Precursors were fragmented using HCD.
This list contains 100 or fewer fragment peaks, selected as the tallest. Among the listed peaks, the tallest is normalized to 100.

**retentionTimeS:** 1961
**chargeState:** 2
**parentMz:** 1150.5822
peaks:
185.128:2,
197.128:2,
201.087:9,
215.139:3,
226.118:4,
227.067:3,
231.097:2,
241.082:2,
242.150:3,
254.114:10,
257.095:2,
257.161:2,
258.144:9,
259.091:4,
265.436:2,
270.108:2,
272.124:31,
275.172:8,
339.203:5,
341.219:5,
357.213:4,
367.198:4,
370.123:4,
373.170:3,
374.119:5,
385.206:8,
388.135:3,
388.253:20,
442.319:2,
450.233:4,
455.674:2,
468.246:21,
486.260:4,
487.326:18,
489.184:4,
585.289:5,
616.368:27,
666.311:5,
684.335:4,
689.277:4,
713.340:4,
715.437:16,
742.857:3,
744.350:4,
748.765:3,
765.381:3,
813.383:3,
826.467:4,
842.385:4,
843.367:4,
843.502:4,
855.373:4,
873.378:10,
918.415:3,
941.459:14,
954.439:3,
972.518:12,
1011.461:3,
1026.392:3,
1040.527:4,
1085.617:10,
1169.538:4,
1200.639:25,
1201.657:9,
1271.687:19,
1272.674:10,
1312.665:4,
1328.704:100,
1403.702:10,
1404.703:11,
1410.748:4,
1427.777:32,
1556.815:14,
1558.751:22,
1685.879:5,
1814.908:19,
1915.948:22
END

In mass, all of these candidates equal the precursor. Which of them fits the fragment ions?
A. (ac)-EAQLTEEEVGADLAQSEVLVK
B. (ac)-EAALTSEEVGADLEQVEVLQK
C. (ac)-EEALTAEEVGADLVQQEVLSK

It is B, (ac)-EAALTSEEVGADLEQVEVLQK. Series b and y, matched ions: 2 for A, 16 for B and 0 for C.

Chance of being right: 0.99
Peak annotations: 275.172 y2 | 388.253 y3 | 487.326 y4 | 616.368 y5 | 715.437 y6 | 843.502 y7 | 972.518 y8 | 1085.617 y9 | 1200.639 y10 | 1271.687 y11 | 1328.704 y12 | 1427.777 y13 | 1556.815 y14 | 1685.879 y15 | 744.350 b7 | 873.378 b8 | 257.161 y2-H2O | 258.144 y2-NH3 | 826.467 y7-NH3 | 1410.748 y13-NH3 | 855.373 b8-H2O | 954.439 b9-H2O | 1011.461 b10-H2O | 185.128 int AL | 197.128 int LT-H2O | 215.139 int LT | 231.097 int EE-CO | 241.082 int EE-H2O | 242.150 int LQ | 259.091 int EE | 341.219 int VLQ | 357.213 int AALT